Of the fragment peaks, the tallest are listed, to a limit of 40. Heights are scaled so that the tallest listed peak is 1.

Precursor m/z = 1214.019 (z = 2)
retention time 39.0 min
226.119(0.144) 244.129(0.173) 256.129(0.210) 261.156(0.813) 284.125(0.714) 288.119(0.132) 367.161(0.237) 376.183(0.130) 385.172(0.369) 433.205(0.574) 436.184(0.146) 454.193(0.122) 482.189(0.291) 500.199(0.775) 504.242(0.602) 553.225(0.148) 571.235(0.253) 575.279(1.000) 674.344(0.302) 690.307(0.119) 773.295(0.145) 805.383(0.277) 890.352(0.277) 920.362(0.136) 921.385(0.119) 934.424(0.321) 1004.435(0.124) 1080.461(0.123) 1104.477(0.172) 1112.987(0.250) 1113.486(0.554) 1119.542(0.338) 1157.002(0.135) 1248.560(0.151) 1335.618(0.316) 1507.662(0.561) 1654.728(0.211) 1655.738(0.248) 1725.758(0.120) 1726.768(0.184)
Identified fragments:
261.156 y2 +NK
376.183 y3 +D
433.205 y4 +G
504.242 y5 +A
575.279 y6 +A
674.344 y7 +V
805.383 y8 +M
934.424 y9 +E
1119.542 y11 +GK
1335.618 y13 +SE
1507.662 y15 +GN(deam)
1654.728 y16 +F
1725.758 y17 +A
1112.987 y22(2+)
773.295 b8
920.362 b9 +F
244.129 y2-17
1104.477 y22-17(2+)
284.125 int(PGE)
288.119 int(GET)
385.172 int(PGET)
500.199 int(PGETD)
571.235 int(PGETDA)
1113.486 y22(2+) isotope
1655.738 y16 isotope
1726.768 y17 isotope
Rank 1: DSPGETDAFGN(deam)SEGKEMVAAGDNK
Probability correct: 98%
Modified residues: deamidation on N11 | Formula: C98H151N27O43S | Calculated mass: 2426.0180 Da | Explained intensity: 80% | Backbone bonds with an ion: 14 of 23 | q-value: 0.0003 | From protein: Glutaminase kidney isoform, mitochondrial (Gls, D3Z7P3) | Organism: Mus musculus | Neutral mass: 2426.023 Da

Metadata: The sample originates from Mus musculus. The protease used was trypsin. The peptide ions were fragmented by HCD; the mass spectrometer was Orbitrap Fusion Lumos.